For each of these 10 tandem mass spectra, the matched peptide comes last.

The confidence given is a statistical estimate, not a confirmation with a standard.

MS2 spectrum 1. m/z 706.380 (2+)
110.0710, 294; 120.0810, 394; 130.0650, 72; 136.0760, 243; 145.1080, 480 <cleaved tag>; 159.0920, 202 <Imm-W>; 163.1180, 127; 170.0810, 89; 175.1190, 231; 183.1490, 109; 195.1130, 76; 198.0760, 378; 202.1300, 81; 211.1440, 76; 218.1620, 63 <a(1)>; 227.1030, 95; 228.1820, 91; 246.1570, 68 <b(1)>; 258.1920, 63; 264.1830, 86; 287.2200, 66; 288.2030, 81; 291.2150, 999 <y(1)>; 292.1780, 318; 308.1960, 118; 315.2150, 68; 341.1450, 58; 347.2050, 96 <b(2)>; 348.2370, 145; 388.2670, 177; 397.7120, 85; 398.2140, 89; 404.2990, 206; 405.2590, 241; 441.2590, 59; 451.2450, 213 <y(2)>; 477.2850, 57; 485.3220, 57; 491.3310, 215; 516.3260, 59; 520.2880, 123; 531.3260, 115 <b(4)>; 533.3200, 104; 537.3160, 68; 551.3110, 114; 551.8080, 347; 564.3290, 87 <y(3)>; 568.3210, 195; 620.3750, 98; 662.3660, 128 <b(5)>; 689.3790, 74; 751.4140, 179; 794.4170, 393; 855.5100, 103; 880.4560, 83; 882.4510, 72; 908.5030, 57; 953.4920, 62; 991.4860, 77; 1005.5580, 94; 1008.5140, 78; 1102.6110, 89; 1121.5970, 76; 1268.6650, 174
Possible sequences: {"(itraq4)-TTIAMWLC(cam)K(itraq4)": "90%"}
Mods: an iTRAQ 4-plex tag on the N-terminus, carbamidomethylation on C8 and an iTRAQ 4-plex tag on K9
Molecular formula: C58[13C]6H106N14[15N]2O15S2
Bonds covered: 7 of 8

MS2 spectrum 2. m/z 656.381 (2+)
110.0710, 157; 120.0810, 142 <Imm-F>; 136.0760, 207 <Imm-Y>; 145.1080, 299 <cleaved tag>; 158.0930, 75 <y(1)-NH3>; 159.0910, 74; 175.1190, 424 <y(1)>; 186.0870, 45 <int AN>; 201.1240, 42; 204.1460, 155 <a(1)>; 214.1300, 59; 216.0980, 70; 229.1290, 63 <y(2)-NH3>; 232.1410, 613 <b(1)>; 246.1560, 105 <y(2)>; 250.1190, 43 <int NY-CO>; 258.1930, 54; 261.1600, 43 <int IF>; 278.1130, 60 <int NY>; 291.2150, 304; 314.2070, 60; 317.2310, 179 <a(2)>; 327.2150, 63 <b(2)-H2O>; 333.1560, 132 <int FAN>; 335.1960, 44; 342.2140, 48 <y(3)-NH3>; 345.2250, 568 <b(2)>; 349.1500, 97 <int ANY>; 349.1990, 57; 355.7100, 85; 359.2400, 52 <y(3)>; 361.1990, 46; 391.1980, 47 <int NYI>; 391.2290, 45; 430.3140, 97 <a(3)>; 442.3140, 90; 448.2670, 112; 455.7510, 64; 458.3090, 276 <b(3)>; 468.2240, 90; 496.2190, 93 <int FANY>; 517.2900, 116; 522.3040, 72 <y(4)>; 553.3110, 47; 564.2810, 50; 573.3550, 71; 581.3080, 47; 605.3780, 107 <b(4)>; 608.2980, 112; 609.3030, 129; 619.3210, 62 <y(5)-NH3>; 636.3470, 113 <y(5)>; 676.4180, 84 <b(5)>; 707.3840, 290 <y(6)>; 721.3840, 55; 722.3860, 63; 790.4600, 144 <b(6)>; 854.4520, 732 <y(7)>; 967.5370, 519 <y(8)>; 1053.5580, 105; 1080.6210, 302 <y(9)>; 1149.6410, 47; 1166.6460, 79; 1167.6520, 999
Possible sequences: {"(itraq4)-SIIFANYIAR": "99%"}
Mods: an iTRAQ 4-plex tag on the N-terminus
Molecular formula: C59[13C]3H98N15[15N]O15
Bonds covered: 9 of 9

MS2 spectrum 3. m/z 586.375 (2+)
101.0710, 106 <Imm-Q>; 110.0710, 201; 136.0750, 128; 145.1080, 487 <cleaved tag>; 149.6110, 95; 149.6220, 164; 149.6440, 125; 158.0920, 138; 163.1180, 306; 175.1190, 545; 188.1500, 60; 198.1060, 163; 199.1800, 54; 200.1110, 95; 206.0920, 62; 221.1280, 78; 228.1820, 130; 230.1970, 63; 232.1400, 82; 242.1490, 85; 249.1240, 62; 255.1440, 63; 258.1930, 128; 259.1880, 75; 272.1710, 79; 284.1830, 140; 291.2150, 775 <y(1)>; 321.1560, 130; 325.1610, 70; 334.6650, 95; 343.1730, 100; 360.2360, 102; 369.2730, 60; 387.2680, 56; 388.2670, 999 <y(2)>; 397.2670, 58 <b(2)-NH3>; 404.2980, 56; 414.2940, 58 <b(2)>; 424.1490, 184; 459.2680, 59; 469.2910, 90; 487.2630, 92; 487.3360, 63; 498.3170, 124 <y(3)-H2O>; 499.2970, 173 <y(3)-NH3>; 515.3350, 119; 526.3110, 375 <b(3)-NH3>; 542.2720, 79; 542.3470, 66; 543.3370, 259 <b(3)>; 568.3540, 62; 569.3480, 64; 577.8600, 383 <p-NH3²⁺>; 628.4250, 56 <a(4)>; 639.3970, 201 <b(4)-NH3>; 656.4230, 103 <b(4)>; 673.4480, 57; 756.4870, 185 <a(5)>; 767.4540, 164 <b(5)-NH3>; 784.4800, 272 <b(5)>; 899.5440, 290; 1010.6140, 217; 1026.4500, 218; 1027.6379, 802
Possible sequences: {"(itraq4)-RIEIQPK(itraq4)": "98%"}
Mods: an iTRAQ 4-plex tag on the N-terminus and an iTRAQ 4-plex tag on K7
Molecular formula: C47[13C]6H94N14[15N]2O13
Bonds covered: 5 of 6

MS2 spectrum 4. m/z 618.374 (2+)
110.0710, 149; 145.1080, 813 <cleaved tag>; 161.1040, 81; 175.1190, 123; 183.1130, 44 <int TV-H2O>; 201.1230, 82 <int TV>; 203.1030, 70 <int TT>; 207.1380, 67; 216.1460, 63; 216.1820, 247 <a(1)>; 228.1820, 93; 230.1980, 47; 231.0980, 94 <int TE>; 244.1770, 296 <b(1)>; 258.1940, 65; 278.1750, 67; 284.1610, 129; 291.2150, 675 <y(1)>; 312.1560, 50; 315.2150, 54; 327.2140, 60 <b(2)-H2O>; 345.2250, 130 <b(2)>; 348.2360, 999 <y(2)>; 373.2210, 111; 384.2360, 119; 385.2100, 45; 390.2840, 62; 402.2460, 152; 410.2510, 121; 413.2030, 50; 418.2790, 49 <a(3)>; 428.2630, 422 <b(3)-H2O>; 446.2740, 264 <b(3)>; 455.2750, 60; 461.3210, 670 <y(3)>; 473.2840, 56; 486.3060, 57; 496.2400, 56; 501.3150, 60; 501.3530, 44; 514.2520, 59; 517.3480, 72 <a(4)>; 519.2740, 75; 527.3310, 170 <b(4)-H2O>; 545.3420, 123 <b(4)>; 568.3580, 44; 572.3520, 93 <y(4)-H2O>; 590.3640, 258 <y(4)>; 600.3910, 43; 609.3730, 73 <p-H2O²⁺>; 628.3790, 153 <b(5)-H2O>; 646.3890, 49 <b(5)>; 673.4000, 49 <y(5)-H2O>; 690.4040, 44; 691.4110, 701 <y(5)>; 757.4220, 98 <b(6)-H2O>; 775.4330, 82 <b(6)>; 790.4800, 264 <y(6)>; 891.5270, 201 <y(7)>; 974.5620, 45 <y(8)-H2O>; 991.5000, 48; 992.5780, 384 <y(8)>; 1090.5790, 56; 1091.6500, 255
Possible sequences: {"(itraq4)-VTTVTEIGK(itraq4)": "99%"}
Mods: an iTRAQ 4-plex tag on the N-terminus and an iTRAQ 4-plex tag on K9
Molecular formula: C49[13C]6H98N12[15N]2O17
Bonds covered: 8 of 8

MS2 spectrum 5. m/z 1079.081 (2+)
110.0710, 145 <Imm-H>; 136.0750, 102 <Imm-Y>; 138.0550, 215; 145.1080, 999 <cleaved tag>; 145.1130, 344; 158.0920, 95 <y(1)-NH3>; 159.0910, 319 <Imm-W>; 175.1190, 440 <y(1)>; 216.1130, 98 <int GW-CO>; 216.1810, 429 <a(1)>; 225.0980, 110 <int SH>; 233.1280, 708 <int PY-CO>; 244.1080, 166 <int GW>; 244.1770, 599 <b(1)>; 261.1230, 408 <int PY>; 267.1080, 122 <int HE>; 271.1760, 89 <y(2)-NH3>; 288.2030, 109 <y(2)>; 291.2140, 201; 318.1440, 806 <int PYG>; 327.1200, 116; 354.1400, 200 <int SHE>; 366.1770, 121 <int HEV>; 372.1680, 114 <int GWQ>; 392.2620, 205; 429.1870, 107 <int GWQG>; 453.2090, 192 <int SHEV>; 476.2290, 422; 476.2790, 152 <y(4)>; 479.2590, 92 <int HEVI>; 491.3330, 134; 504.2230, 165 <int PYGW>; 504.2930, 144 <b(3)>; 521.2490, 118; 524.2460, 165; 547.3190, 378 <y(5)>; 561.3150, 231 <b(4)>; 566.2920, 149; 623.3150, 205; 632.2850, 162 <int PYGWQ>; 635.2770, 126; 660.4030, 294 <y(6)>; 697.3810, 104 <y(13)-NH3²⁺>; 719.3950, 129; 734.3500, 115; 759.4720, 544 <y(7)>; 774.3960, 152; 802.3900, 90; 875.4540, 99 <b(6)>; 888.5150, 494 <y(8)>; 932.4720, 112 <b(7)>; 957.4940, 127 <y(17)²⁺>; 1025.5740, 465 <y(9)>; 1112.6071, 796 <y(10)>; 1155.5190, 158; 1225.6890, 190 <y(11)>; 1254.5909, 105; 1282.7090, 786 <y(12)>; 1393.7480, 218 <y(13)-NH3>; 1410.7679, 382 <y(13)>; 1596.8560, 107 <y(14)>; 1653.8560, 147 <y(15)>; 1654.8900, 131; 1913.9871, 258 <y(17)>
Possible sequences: {"(itraq4)-VPYGWQGLSHEVIASTLR": "99%"}
Mods: an iTRAQ 4-plex tag on the N-terminus
Molecular formula: C96[13C]3H153N26[15N]O27
Bonds covered: 15 of 17

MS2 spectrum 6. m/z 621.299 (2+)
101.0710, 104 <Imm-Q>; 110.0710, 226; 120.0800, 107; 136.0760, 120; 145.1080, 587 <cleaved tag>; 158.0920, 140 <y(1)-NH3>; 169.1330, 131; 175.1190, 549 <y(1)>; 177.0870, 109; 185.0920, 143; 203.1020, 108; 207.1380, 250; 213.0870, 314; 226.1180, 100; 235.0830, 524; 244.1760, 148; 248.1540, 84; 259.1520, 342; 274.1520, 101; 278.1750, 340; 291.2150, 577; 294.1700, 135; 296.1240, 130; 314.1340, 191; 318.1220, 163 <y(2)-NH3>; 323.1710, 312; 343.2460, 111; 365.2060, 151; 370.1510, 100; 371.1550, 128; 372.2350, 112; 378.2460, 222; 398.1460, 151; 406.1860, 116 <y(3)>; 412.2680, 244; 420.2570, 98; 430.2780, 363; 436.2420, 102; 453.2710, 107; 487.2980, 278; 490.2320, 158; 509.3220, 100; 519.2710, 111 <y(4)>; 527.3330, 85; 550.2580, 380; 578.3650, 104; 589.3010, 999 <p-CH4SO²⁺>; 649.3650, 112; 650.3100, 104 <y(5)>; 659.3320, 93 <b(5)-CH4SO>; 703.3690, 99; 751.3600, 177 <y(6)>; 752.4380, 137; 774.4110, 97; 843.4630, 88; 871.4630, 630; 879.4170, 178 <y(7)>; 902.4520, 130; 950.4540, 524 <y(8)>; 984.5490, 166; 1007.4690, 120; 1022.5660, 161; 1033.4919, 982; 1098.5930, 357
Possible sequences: {"(itraq4)-M(ox)AQTMLAC(cam)R": "90%"}
Mods: an iTRAQ 4-plex tag on the N-terminus, oxidation on M1 and carbamidomethylation on C8
Molecular formula: C46[13C]3H88N15[15N]O15S3
Bonds covered: 7 of 8

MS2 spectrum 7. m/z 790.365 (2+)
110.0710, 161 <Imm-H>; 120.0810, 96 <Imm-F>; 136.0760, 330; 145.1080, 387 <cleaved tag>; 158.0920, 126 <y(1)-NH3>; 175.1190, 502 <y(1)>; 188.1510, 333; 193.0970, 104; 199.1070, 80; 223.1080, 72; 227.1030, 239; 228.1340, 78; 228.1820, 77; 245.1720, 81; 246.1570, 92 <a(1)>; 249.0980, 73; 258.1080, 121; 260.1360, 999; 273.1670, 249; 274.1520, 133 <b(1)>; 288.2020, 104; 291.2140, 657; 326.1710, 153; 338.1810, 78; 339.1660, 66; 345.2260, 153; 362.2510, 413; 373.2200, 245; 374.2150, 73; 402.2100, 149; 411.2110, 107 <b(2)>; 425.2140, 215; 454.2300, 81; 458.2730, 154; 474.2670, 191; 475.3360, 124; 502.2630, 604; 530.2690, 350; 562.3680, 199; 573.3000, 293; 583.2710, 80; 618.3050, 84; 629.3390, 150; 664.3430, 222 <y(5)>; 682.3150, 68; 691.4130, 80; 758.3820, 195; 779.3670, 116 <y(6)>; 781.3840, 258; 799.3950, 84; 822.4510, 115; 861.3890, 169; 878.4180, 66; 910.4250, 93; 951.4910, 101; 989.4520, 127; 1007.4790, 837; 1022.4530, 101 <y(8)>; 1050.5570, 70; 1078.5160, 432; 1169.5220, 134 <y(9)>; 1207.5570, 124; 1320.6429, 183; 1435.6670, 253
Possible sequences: {"(itraq4)-EHFQDDVFNER": "90%"}
Mods: an iTRAQ 4-plex tag on the N-terminus
Molecular formula: C66[13C]3H98N19[15N]O23
Bonds covered: 6 of 10

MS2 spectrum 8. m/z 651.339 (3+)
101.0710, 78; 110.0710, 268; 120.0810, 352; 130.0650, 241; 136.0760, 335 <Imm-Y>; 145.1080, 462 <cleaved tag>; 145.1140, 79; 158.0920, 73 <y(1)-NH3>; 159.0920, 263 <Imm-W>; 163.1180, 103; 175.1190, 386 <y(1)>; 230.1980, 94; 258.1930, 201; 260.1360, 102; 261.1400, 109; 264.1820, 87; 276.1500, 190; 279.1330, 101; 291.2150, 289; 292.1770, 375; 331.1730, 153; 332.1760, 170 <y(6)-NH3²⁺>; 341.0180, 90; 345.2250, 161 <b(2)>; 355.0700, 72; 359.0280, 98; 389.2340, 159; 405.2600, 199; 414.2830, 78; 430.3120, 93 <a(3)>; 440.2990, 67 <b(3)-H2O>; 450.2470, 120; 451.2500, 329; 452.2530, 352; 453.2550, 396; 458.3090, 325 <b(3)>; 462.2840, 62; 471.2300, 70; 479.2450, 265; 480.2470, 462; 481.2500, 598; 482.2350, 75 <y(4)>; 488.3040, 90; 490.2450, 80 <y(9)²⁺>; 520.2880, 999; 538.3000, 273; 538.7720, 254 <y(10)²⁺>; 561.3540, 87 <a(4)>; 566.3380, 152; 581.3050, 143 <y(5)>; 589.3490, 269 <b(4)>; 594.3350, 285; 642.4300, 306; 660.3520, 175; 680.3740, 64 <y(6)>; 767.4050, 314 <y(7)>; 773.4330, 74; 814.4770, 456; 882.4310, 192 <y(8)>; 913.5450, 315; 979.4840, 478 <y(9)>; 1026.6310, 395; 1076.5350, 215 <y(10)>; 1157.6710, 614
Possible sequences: {"(itraq4)-VTIMWTPPDSVVSGYR": "99%"}
Mods: an iTRAQ 4-plex tag on the N-terminus
Molecular formula: C86[13C]3H138N21[15N]O25S
Bonds covered: 11 of 15

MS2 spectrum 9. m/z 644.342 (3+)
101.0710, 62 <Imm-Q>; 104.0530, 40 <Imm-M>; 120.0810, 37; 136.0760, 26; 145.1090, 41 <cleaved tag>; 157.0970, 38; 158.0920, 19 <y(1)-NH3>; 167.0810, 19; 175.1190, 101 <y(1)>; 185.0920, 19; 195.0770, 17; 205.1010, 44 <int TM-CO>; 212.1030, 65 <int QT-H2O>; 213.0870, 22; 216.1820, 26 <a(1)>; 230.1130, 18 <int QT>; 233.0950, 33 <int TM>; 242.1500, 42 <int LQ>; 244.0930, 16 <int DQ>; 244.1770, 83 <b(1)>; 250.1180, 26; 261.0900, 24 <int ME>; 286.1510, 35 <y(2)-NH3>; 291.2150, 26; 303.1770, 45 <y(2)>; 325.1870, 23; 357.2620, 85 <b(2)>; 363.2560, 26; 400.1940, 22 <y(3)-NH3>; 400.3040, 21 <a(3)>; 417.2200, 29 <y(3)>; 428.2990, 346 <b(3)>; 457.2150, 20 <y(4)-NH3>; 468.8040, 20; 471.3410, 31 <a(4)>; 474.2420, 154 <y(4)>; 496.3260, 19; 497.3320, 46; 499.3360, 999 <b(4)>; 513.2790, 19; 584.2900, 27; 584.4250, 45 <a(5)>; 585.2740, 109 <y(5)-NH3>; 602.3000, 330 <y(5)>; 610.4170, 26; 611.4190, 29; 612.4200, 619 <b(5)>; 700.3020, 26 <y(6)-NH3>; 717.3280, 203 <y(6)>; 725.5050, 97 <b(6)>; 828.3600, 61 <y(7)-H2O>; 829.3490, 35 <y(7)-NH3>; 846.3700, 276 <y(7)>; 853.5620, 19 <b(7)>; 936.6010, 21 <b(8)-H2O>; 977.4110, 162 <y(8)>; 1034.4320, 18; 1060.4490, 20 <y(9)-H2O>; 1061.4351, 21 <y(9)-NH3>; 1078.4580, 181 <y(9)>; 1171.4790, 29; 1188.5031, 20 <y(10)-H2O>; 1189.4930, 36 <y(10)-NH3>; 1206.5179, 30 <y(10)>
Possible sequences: {"(itraq4)-VIAALLQTMEDQGNQR": "99%"}
Mods: an iTRAQ 4-plex tag on the N-terminus
Molecular formula: C78[13C]3H139N24[15N]O27S
Bonds covered: 15 of 15

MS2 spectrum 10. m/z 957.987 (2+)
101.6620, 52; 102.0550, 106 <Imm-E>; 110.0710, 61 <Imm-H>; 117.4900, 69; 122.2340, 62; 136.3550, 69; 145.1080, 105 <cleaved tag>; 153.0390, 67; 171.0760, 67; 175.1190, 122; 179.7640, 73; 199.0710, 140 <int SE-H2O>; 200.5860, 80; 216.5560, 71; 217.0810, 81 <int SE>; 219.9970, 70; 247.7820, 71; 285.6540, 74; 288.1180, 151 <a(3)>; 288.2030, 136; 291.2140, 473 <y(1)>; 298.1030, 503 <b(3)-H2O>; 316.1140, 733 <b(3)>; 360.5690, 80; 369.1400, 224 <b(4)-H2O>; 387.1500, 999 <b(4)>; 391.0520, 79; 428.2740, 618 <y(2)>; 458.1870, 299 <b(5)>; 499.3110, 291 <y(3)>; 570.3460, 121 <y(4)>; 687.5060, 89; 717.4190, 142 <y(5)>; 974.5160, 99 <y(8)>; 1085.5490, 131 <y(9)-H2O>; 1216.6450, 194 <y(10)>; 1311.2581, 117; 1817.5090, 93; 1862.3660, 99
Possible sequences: {"(ac)-GSEAAQLLEAADFAAHK(itraq4)": "99%"}
Mods: acetylation on the N-terminus and an iTRAQ 4-plex tag on K17
Molecular formula: C81[13C]3H131N22[15N]O28
Bonds covered: 10 of 16

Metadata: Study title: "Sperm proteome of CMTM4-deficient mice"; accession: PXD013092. The sample was taken from Mus musculus. Conditions of this sample: material: sperm; itraq mix: Cmtm4 knockout and wild type. The sample was digested using trypsin. Which instrument? Q Exactive.